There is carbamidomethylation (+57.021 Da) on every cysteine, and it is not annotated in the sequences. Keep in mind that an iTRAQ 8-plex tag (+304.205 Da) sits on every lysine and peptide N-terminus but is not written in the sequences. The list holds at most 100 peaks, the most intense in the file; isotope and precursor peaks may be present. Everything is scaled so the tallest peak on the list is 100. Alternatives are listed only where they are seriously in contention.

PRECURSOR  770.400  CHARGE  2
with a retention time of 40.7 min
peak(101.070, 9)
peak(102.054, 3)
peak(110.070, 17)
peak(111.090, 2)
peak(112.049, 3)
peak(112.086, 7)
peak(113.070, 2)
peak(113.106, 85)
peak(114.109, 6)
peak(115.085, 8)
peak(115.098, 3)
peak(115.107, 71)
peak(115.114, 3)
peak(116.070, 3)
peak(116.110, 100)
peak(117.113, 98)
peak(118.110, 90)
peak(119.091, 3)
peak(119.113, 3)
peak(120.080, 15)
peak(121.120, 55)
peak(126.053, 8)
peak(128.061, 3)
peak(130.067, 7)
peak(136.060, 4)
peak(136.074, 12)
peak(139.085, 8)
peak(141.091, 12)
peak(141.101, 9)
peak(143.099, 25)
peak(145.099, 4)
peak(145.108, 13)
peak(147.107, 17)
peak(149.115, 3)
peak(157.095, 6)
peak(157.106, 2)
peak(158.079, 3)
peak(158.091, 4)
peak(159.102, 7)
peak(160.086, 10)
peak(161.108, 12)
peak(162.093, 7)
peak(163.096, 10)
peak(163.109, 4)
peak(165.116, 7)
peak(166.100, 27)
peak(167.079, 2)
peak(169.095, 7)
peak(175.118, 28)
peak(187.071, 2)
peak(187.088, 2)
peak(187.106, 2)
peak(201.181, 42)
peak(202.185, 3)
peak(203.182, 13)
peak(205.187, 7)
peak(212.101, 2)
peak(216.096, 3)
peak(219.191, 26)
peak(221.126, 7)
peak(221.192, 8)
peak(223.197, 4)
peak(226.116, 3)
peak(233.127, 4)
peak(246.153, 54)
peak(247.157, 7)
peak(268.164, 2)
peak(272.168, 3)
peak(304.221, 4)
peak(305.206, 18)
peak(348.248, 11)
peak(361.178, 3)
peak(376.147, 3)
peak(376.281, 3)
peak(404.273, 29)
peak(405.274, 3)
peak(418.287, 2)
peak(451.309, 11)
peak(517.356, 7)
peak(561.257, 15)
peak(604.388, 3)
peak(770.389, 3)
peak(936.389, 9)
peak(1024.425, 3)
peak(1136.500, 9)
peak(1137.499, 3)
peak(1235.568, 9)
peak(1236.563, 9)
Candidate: VLSPYDAEDAR (0.99)
Mods: only the fixed ones | Molecular formula: C60[13C]7H106N17[15N]O23 | Calculated monoisotopic mass: 1538.7883 Da | Share of listed intensity explained: 61% | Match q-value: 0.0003 | Neutral mass: 1538.785 Da
Ions assigned: {"102.054": "imm(E)", "112.086": "imm(R-NH3)", "113.106": "reporter", "114.109": "reporter", "115.107": "reporter", "115.114": "reporter", "116.110": "reporter", "117.113": "reporter", "118.110": "reporter", "119.113": "reporter", "121.120": "reporter", "136.074": "imm(Y)", "157.106": "y1-H2O+", "158.091": "y1-NH3+", "175.118": "y1+", "246.153": "y2+", "247.157": "y2+ isotope", "305.206": "cleaved tag", "361.178": "y3+", "376.147": "int(PYD)", "376.281": "a1+", "404.273": "b1+", "405.274": "b1+ isotope", "517.356": "b2+", "561.257": "y5+", "604.388": "b3+", "770.389": "parent++", "936.389": "y8+", "1136.500": "y10+", "1137.499": "y10+ isotope"}

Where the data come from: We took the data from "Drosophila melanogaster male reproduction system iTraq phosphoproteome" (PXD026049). The origin of the sample is Drosophila melanogaster. The study asks how Wolbachia (wMel) infection changes the phosphoproteome of the male reproductive system of Drosophila melanogaster, in relation to spermatogenesis. Male reproductive systems from Wolbachia-infected flies and uninfected (Wolbachia-free) flies were compared in three biological replicates each using iTRAQ labelling and phosphopeptide enrichment. Recorded for this sample: material: male reproductive system (testis, accessory gland, ejaculatory duct, ejaculatory bulb); extract: TiO2 phosphopeptide enrichment; mixed conditions: Wolbachia wMel-infected and uninfected males, 3 replicates each. Peptides were produced with trypsin as the protease. Mass spectrometer: Q Exactive HF. Fragmentation method: HCD.